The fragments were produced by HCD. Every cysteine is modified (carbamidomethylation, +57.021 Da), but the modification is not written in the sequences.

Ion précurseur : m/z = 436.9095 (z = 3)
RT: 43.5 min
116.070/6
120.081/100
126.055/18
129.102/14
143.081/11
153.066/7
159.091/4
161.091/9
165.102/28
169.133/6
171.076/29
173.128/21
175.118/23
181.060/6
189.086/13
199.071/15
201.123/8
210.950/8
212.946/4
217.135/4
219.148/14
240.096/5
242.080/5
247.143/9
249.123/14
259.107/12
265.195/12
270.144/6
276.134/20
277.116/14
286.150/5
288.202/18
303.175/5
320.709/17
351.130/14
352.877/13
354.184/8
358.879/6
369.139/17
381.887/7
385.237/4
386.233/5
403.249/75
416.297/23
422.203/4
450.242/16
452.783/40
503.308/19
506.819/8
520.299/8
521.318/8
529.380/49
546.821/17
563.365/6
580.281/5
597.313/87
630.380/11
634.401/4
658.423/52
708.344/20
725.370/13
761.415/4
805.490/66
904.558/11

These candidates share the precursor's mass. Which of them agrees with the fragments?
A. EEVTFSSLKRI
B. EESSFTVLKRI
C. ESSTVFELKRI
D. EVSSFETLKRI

Answer: C
b and y ions matched to peaks: 4 for A, 4 for B, 11 for C and 4 for D.

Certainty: almost certain, 99%
Assignments: y2 (288.202), y3 (416.297), y4 (529.380), y4++ (265.195), y5 (658.423), y6 (805.490), y6++ (403.249), y7 (904.558), y7++ (452.783), y8++ (503.308), y9++ (546.821), y5-H2O++ (320.709), b2-H2O (199.071), a2 (189.086), internal TV-CO (173.128), internal TV (201.123), internal VF-CO (219.148), internal VF (247.143), internal FE-CO (249.123), internal FE-H2O (259.107), internal FE (277.116), imm. F (120.081)